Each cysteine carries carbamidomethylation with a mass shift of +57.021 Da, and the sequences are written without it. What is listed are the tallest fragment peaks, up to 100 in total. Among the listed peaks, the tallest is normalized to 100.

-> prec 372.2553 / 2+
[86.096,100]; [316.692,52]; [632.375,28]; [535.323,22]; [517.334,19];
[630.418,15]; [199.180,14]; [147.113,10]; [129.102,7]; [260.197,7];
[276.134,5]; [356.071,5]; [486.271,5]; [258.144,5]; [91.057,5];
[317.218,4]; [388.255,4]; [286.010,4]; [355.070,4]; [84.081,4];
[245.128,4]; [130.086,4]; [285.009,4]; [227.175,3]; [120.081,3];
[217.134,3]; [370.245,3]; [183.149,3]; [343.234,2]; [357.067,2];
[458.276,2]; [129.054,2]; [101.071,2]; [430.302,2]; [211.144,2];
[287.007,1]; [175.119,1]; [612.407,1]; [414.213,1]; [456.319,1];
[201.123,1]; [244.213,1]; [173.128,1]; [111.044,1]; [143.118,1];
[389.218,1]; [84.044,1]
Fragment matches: [(86.096, "imm(L/I)"), (517.334, "y5"), (630.418, "y6"), (199.180, "a2"), (147.113, "y1"), (129.102, "y1-H2O"), (260.197, "y2"), (258.144, "internal SLG"), (317.218, "y3"), (84.081, "imm(K-NH3)"), (130.086, "y1-NH3"), (227.175, "b2"), (430.302, "y4"), (612.407, "y6-H2O"), (201.123, "internal LS"), (173.128, "internal LS-CO")]
Putative IDs:
- ILSLGIK | 98%
Modified residues: none
Error: +1.0 ppm
Source protein: Ras guanine nucleotide exchange factor, putative (EHI_143100, C4MAJ3)
Location: 600-606

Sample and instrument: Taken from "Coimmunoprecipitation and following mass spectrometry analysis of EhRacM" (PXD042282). Species: Entamoeba histolytica HM-1:IMSS. DSP crosslinking, anti-HA agarose immunoprecipitation, HA-peptide elution; SP3 cleanup, reduction/alkylation, on-bead trypsin digestion; nanoLC C18 reverse-phase, Orbitrap Fusion Lumos DDA with HCD; Mascot/Scaffold search. The sample: strain: HM-1:IMSS; material: trophozoites; genotype: empty vector (pEhEx-HA mock); treatment: DSP crosslinking; medium: BIS medium; extract: anti-HA co-immunoprecipitation eluate. Digestion of the proteins employed trypsin. Instrument: Orbitrap Fusion Lumos.